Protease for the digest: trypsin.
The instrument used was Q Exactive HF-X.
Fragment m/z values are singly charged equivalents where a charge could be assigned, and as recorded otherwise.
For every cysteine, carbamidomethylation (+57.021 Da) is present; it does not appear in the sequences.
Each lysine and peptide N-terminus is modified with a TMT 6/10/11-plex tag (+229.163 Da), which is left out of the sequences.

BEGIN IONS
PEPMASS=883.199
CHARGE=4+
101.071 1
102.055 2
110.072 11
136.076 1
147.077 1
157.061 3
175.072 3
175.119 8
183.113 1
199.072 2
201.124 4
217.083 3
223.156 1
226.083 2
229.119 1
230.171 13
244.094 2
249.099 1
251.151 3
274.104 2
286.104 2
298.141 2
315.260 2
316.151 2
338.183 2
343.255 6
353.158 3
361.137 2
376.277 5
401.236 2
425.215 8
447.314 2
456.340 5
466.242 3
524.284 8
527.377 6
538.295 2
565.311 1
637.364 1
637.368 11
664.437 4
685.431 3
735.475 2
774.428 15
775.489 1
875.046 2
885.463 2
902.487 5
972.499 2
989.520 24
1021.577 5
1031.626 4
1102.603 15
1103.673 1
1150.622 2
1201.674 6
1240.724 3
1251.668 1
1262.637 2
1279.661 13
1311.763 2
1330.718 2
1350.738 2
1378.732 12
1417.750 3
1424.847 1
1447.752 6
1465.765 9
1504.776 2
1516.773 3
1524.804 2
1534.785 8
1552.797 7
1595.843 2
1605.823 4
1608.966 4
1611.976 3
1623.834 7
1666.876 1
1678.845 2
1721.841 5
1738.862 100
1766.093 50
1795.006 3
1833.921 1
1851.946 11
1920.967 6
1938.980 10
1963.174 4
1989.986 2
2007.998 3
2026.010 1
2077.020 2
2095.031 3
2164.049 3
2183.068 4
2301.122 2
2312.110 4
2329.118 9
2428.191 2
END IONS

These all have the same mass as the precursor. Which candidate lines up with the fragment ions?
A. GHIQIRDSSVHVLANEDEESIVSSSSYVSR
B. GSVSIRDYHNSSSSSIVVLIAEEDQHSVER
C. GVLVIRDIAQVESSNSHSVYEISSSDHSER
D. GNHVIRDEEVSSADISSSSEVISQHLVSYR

Answer: D (GNHVIRDEEVSSADISSSSEVISQHLVSYR).

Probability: 0.99
Assigned peaks: 101.071 immonium Q, 102.055 immonium E, 110.072 immonium H, 136.076 immonium Y, 147.077 SS-CO internal, 157.061 SS-H2O internal, 175.072 SS internal, 175.119 y1, 183.113 IS-H2O internal, 199.072 SE-H2O internal, 201.124 IS internal, 217.083 SE internal, 223.156 HL-CO internal, 229.119 EV internal, 230.171 cleaved tag, 251.151 HL internal, 274.104 SAD internal, 298.141 EVS-H2O internal, 316.151 EVS internal, 338.183 y2, 353.158 SQH internal, 361.137 SSAD internal, 401.236 b2, 425.215 y3, 466.242 ISQH internal, 524.284 y4, 538.295 b3, 637.364 b4, 637.368 y5, 774.428 y6, 885.463 y7-NH3, 902.487 y7, 972.499 y8-NH3, 989.520 y8, 1021.577 b7, 1102.603 y9, 1150.622 b8, 1201.674 y10, 1251.668 a9, 1262.637 b9-NH3, 1279.661 b9, 1330.718 y11, 1350.738 a10, 1378.732 b10, 1417.750 y12, 1447.752 b11-H2O, 1465.765 b11, 1504.776 y13, 1524.804 a12, 1534.785 b12-H2O, 1552.797 b12, 1595.843 a13, 1605.823 b13-H2O, 1623.834 b13, 1678.845 y15, 1721.841 b14-NH3, 1738.862 b14, 1833.921 b15-H2O, 1851.946 b15, 1920.967 b16-H2O, 1938.980 b16, 2007.998 b17-H2O, 2026.010 b17, 2095.031 b18-H2O, 2301.122 a20, 2312.110 b20-NH3, 2329.118 b20, 2428.191 b21